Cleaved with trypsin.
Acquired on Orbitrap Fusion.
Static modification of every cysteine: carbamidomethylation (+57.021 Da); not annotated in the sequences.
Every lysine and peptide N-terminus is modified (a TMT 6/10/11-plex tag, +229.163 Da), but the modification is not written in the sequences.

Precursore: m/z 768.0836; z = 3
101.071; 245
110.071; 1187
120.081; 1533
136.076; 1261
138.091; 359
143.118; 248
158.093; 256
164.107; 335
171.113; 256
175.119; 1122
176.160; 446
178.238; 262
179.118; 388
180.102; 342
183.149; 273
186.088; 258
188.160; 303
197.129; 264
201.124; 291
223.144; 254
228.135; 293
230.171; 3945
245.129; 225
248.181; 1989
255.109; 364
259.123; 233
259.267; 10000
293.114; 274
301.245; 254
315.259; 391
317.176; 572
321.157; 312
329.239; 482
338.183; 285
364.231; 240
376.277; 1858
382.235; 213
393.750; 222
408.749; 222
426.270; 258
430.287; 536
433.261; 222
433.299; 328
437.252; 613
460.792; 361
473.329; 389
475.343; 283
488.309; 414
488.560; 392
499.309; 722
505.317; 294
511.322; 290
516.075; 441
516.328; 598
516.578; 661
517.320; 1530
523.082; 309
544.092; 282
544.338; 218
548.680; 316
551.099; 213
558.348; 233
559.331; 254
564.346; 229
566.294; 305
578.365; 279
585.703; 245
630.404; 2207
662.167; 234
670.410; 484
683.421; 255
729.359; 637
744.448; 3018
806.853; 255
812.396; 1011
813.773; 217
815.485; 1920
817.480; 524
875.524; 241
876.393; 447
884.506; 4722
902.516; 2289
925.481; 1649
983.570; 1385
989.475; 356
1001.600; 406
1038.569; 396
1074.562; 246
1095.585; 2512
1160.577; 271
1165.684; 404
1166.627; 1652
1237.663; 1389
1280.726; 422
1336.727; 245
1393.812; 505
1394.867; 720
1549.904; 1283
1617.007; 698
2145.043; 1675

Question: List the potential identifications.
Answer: VTSLNASVAAGLLM[Oxidation]YEVYR
How sure: 99%

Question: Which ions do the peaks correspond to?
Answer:
136.076: imm. Y
158.093: y1-NH3
175.119: y1
230.171: cleaved tag
301.245: a1
321.157: y2-NH3
329.239: b1
338.183: y2
430.287: b2
437.252: y3
499.309: b3-H2O
517.320: b3
566.294: y4
630.404: b4
729.359: y5
744.448: b5
812.396: y6-CH4SO
815.485: b6
876.393: y6
884.506: b7-H2O
902.516: b7
925.481: y7-CH4SO
983.570: b8-H2O
989.475: y7
1038.569: y8-CH4SO
1095.585: y9-CH4SO
1166.627: y10-CH4SO
1237.663: y11-CH4SO
1336.727: y12-CH4SO

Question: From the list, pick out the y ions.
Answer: y1, y2, y3, y4, y5, y6 and y7.

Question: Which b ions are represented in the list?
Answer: b1, b2, b3, b4, b5, b6 and b7.

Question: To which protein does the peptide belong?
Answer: Putative TrmH family tRNA/rRNA methyltransferase YacO (yacO, Q06753), residues 224 to 242.